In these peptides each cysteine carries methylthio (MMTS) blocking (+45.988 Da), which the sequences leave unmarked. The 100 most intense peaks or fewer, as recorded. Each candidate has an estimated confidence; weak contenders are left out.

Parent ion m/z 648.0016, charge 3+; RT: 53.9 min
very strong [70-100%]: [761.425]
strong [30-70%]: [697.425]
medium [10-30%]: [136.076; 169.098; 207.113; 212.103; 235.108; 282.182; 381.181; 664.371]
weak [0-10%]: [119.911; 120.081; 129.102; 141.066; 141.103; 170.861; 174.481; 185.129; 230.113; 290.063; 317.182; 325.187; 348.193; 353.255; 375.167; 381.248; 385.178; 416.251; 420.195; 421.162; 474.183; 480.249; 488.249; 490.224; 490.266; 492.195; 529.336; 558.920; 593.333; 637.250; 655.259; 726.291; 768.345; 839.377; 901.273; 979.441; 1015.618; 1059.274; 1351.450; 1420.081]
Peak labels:
- 381.181: y3
- 480.249: y4
- 593.333: y5
- 664.371: y6
- 761.425: y7
- 235.108: b2
- 348.193: b3
- 655.259: b6
- 768.345: b7
- 839.377: b8
- 129.102: y1-H2O
- 317.182: y3-CH4SO
- 416.251: y4-CH4SO
- 529.336: y5-CH4SO
- 697.425: y7-CH4SO
- 637.250: b6-H2O
- 979.441: b10-H2O
- 207.113: a2
- 141.103: int PA-CO
- 169.098: int PA
- 185.129: int AI
- 212.103: int AAS-H2O
- 230.113: int AAS
- 282.182: int ALP
- 381.248: int PALV
- 136.076: imm Y
Assignment: YAICSALAASALPALVM[+15.9949]SK
Assignment confidence: 99%
Not ruled out: nothing close
Chemical formula: C85H144N20O25S3; Error: +2.9 ppm; Organism: Mus musculus

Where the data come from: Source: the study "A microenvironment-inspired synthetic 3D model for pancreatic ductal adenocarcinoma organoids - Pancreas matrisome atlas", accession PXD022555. This sample is of Mus musculus origin. Recorded for this sample: strain: C57BL/6; material: pancreas; health: normal; extract: extracellular matrix proteins. Proteolytic enzyme: trypsin. MS/MS acquired on Q Exactive HF-X.